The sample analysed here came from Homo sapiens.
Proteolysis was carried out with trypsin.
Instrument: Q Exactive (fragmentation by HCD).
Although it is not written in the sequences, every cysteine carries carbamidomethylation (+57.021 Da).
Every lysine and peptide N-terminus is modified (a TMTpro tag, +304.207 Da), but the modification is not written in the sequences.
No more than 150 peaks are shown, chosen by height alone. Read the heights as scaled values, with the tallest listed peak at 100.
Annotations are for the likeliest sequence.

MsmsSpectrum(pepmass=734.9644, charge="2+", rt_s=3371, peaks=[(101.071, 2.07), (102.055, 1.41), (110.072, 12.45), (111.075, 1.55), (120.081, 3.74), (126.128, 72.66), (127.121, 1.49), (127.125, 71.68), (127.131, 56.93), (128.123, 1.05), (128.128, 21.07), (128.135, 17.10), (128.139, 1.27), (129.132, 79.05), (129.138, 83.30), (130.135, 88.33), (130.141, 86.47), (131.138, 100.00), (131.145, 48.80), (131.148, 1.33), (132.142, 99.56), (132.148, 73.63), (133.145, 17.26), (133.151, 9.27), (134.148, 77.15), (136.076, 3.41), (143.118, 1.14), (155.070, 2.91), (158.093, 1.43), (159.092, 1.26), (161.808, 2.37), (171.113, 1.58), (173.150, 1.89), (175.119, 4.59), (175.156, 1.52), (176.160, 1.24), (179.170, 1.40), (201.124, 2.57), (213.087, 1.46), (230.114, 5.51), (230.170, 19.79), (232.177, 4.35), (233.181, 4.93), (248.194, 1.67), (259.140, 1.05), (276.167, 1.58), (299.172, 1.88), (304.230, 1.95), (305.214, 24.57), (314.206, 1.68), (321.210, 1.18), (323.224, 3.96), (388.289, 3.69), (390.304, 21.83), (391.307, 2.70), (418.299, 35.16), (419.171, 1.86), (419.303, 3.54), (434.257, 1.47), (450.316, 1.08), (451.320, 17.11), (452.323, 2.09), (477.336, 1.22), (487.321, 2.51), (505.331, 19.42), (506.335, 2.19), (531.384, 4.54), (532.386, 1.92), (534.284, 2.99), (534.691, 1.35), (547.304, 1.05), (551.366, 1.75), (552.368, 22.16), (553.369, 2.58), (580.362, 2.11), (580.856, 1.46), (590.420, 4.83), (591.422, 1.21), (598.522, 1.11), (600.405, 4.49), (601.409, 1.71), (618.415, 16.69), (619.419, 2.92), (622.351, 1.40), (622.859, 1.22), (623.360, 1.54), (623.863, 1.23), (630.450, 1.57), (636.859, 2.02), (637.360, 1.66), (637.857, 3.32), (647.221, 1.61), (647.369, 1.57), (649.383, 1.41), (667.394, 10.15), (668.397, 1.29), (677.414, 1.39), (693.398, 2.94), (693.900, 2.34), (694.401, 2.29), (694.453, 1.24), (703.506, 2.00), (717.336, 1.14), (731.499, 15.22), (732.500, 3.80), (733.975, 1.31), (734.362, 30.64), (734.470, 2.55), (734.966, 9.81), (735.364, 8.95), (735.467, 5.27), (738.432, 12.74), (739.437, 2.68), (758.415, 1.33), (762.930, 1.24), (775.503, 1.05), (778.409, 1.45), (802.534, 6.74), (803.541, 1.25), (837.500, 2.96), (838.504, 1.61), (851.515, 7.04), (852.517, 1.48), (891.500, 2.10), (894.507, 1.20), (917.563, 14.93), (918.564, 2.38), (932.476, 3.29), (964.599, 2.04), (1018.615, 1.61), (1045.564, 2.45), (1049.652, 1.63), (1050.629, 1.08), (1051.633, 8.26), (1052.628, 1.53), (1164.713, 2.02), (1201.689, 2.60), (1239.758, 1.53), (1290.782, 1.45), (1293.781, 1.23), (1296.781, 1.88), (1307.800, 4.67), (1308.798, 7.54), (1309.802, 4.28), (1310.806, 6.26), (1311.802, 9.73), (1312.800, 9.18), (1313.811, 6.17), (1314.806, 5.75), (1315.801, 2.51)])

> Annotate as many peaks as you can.
451.32 → y1+
552.37 → y2+
667.39 → y3+
738.43 → y4+
851.52 → y5+
964.60 → y6+
1051.63 → y7+
418.30 → b1+
505.33 → b2+
618.42 → b3+
731.50 → b4+
802.53 → b5+
917.56 → b6+
1018.62 → b7+
649.38 → y3-H2O+
487.32 → b2-H2O+
600.41 → b3-H2O+
390.30 → a1+
477.34 → a2+
590.42 → a3+
703.51 → a4+
734.97 → prec++
201.12 → int(SL)
314.21 → int(SLL)
305.21 → intact tag
126.13 → tag reporter
127.12 → tag reporter
127.13 → tag reporter
127.13 → tag reporter
128.12 → tag reporter
128.13 → tag reporter
128.14 → tag reporter
128.14 → tag reporter
129.13 → tag reporter
129.14 → tag reporter
130.14 → tag reporter
130.14 → tag reporter
131.14 → tag reporter
131.15 → tag reporter
131.15 → tag reporter
132.14 → tag reporter
132.15 → tag reporter
133.15 → tag reporter
133.15 → tag reporter
134.15 → tag reporter
391.31 → a1+ iso1
419.30 → b1+ iso1
452.32 → y1+ iso1
506.34 → b2+ iso1
553.37 → y2+ iso1
591.42 → a3+ iso1
601.41 → b3-H2O+ iso1
619.42 → b3+ iso1
668.40 → y3+ iso1
732.50 → b4+ iso1
735.47 → prec++ iso1
739.44 → y4+ iso1
803.54 → b5+ iso1
852.52 → y5+ iso1
918.56 → b6+ iso1
1052.63 → y7+ iso1

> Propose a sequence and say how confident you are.
ISLLADTK
Conf.: almost certain